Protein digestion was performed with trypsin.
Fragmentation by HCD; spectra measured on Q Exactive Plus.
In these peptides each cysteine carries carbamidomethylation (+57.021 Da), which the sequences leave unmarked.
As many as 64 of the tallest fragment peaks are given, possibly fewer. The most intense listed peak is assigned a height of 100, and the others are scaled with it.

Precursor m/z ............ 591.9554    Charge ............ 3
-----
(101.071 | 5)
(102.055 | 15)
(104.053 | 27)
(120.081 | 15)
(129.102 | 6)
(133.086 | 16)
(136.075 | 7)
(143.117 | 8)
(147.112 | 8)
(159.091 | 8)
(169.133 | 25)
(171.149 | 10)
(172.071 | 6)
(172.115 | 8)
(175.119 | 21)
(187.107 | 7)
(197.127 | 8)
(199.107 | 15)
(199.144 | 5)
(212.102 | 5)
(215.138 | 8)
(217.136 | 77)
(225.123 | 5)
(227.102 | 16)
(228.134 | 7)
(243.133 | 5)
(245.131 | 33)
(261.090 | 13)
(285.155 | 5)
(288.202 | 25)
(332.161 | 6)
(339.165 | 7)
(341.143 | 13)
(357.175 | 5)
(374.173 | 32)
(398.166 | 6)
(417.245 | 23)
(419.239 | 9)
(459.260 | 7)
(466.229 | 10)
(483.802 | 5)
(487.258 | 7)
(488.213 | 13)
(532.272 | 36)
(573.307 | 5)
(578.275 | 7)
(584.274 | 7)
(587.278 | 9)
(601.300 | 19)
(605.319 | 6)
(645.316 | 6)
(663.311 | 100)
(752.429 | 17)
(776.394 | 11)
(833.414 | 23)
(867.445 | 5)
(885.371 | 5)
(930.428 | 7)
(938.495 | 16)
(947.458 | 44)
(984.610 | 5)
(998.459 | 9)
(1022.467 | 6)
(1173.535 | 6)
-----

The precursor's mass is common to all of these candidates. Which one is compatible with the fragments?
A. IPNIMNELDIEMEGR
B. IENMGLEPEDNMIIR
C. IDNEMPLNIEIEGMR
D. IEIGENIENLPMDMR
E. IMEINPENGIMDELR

The answer is E. The b and y ion matches total 1 for A, 5 for B, 2 for C, 2 for D and 15 for E.

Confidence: 0.99
Assigned peaks: y5 (663.311); a2 (217.136); y8 (947.458); y4 (532.272); b2 (245.131); b3 (374.173); imm(M) (104.053); y2 (288.202); y7 (833.414); y3 (417.245); y1 (175.119); b5 (601.300); internal PE (227.102); imm(E) (102.055); internal PE-CO (199.107); internal MEIN (488.213); internal NPE (341.143); internal ME (261.090); y6 (776.394); b9 (998.459); y10++ (587.278); internal EI-CO (215.138); b4 (487.258); y8-NH3 (930.428); internal EIN-H2O (339.165); a4 (459.260); internal IN (228.134); y10-H2O++ (578.275); b5-NH3 (584.274); internal NG (172.071); internal PENG (398.166); y5++ (332.161); internal EIN (357.175); internal NGI (285.155); internal EI (243.133); internal EI-H2O (225.123); internal NP (212.102); a5 (573.307)